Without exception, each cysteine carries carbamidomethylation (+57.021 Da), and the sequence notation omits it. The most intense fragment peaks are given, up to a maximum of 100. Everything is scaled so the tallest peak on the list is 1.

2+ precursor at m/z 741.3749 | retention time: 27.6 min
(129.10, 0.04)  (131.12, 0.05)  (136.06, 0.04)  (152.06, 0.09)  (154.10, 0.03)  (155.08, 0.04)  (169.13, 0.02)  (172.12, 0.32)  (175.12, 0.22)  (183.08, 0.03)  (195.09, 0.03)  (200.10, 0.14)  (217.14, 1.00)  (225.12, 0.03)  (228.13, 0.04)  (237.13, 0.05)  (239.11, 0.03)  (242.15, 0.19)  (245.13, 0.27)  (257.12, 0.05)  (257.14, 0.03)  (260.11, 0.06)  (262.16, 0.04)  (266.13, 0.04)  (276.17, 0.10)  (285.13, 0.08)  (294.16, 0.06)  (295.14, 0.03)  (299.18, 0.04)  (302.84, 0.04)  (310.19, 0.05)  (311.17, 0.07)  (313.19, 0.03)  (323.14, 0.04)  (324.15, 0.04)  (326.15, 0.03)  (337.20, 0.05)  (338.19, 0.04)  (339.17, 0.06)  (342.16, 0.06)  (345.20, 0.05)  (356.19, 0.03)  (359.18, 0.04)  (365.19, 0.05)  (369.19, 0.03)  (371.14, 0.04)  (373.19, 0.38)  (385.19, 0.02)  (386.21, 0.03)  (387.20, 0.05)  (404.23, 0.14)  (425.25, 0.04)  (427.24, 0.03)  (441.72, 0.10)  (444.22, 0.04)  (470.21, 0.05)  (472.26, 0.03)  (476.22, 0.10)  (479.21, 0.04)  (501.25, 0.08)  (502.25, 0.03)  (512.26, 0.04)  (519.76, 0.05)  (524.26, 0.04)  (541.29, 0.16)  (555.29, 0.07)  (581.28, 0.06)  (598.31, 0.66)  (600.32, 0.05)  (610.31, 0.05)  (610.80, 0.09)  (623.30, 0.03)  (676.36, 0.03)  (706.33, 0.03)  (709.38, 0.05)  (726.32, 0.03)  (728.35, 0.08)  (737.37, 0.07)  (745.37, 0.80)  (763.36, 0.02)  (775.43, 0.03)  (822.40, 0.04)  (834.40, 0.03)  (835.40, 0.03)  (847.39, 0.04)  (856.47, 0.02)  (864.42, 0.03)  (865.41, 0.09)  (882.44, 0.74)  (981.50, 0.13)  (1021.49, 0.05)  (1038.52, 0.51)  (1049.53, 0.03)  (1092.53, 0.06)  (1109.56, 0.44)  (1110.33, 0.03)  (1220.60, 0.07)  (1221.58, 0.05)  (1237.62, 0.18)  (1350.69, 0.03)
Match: MLQAGVHFGHQTR
Estimated probability: 99%
Mods: none; Formula: C64H100N22O17S; Error: -0.3 ppm; Intensity explained: 80%; Backbone bonds with an ion: 12 of 12; Protein: Small ribosomal subunit protein uS2 (rpsB, B4F2D3); Peptide ends: one end was not made by the enzyme; Residues the ladder does not order: none
Fragment matches:
a2 217.14
y6 745.37
y7 882.44
y5 598.31
y9 1038.52
y10 1109.56
b3 373.19
b2 245.13
y1 175.12
int. LQ 242.15
y11 1237.62
y4 541.29
int. QA 200.10
y3 404.23
y8 981.50
y2 276.17
y7^2 441.72
y11-NH3^2 610.80
y7-NH3 865.41
b5 501.25
y6-NH3 728.35
int. HF 285.13
y11-NH3 1220.60
b7 737.37
y10^2 555.29
int. HFG 342.16
int. GVH 294.16
y5-NH3 581.28
y10-NH3 1092.53
y3-NH3 387.20
int. QAG 257.12
int. FGHQ 470.21
y9-NH3 1021.49
y11-H2O^2 610.31
int. AGVH 365.19
a7 709.38
int. VH 237.13
y9^2 519.76
a3 345.20
b6 600.32
int. HFGH 479.21
int. HQ 266.13
int. GHQ 323.14
b4 444.22
int. AGV 228.13
y4-NH3 524.26
int. QAGV 356.19
y7-H2O 864.42
int. LQA 313.19
int. GH 195.09
int. HF-CO 257.14
b7^2 369.19
y3-H2O 386.21
y12 1350.69

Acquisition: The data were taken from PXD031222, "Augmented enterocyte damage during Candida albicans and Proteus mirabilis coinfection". The study's record names Candida albicans and Proteus mirabilis HI4320. Sample conditions: strain: HI4320; medium: KBM cell culture medium; treatment: none (unconditioned medium); time: 5 h. Digest: trypsin. Recorded on Q Exactive HF.